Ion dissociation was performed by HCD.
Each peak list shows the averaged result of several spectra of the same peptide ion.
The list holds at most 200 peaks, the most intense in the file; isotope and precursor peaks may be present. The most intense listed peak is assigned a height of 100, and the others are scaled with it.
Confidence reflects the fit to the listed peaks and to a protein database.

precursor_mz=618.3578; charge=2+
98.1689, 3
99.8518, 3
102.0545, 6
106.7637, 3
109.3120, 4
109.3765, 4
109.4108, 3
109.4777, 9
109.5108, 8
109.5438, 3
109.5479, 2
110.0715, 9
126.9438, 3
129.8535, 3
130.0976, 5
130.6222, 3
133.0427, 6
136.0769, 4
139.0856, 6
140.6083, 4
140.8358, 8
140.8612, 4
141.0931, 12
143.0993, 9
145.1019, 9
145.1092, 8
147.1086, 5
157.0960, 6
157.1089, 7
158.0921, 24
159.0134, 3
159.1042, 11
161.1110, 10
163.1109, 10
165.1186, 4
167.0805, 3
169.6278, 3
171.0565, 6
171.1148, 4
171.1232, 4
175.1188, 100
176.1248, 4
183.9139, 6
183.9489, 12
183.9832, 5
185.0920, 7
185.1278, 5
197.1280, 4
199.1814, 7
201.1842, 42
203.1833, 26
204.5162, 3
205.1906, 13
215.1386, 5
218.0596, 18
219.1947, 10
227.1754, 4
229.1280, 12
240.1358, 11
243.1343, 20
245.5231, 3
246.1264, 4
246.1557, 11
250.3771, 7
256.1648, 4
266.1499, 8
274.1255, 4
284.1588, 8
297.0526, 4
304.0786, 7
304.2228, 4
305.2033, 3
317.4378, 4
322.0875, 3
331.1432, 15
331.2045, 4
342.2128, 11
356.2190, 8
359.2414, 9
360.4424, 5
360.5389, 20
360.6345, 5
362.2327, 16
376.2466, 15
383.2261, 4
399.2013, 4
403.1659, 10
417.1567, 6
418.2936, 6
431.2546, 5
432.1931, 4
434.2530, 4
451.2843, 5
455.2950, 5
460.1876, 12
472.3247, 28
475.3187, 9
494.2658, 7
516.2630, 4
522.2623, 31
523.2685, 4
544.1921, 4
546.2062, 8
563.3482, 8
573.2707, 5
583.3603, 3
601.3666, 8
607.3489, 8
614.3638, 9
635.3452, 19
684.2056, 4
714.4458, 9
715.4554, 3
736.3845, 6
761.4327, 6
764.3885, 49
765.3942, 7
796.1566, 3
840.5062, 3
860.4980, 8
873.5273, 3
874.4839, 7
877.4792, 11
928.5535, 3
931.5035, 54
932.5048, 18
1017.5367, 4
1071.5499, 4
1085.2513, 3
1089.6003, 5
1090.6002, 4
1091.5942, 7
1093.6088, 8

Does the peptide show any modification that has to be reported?
Yes. Mods: an iTRAQ 8-plex tag on the N-terminus and carbamidomethylation on C2.

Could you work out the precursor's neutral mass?
1234.701 Da, i.e. (m/z − 1.00728) × 2.

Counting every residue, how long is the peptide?
The peptide has 8 residues.

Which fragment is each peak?
m/z 102.05: immonium E
m/z 133.04: immonium C(cam)
m/z 157.11: y1-H2O
m/z 158.09: y1-NH3
m/z 175.12: y1
m/z 176.12: y1 M+1
m/z 229.13: y2-NH3
m/z 246.16: y2
m/z 342.21: y3-NH3
m/z 356.22: int. LEL
m/z 359.24: y3
m/z 362.23: b1
m/z 403.17: int. C(+57.02)LE
m/z 455.30: y4-NH3
m/z 472.32: y4
m/z 494.27: a2
m/z 522.26: b2
m/z 523.27: b2 M+1
m/z 583.36: y5-H2O
m/z 601.37: y5
m/z 607.35: a3
m/z 635.35: b3
m/z 714.45: y6
m/z 715.46: y6 M+1
m/z 764.39: b4
m/z 765.39: b4 M+1
m/z 874.48: y7
m/z 877.48: b5

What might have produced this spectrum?
1) (+304.21)-GC(+57.02)LELLAR (prob. 0.99)